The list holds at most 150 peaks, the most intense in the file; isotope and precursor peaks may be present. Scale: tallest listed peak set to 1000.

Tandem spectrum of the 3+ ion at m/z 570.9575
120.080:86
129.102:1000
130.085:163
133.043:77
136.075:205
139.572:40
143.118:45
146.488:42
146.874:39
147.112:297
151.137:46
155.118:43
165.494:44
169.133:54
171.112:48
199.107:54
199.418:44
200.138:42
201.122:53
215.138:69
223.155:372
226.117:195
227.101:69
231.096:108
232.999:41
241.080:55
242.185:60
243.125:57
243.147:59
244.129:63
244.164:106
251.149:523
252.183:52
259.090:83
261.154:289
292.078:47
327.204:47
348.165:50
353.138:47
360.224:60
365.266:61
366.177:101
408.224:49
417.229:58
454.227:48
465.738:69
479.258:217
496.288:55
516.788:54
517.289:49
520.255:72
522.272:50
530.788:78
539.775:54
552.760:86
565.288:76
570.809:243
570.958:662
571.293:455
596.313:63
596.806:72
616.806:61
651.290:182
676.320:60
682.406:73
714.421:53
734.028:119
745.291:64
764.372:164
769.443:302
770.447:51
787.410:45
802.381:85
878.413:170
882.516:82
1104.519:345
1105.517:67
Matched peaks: {"147.112": "y(1)", "261.154": "y(2)", "360.224": "y(3)", "520.255": "y(4)", "651.290": "y(5)", "764.372": "y(6)", "878.413": "y(7)", "1104.519": "y(9)", "552.760": "y(9)²⁺", "616.806": "y(10)²⁺", "787.410": "y(13)²⁺", "251.149": "b(2)", "366.177": "b(3)", "479.258": "b(4)", "417.229": "b(7)²⁺", "530.788": "b(9)²⁺", "596.313": "b(10)²⁺", "676.320": "b(11)²⁺", "129.102": "y(1)-H2O", "130.085": "y(1)-NH3", "244.129": "y(2)-NH3", "348.165": "b(3)-H2O", "408.224": "b(7)-H2O²⁺", "465.738": "b(8)-NH3²⁺", "522.272": "b(9)-NH3²⁺", "223.155": "a(2)", "565.288": "prec-NH3³⁺", "570.958": "prec³⁺", "199.107": "int PE-CO", "227.101": "int PE", "242.185": "int LK", "292.078": "int MC[Carbamidomethyl]", "454.227": "int PENI", "133.043": "imm C(cam)", "571.293": "prec³⁺+i", "1105.517": "y(9)+i"}
Plausible peptides:
1) HLDLKPENIMC[Carbamidomethyl]VNK [0.99]
PTMs: carbamidomethylation on C11
Elemental formula: C73H123N21O22S2
Cleavages seen: 12 of 13

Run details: Sample origin: Homo sapiens. Recorded for this sample: strain: HCA2-hTert; material: primary fibroblasts; genotype: wild type; treatment: heavy SILAC labeling (13C6 Arg, 13C6 Lys); time: 4 days of labeling; medium: SILAC MEM with 15% dialyzed FBS; setting: confluent quiescent culture; fraction: 6. The spectra were recorded with HCD fragmentation.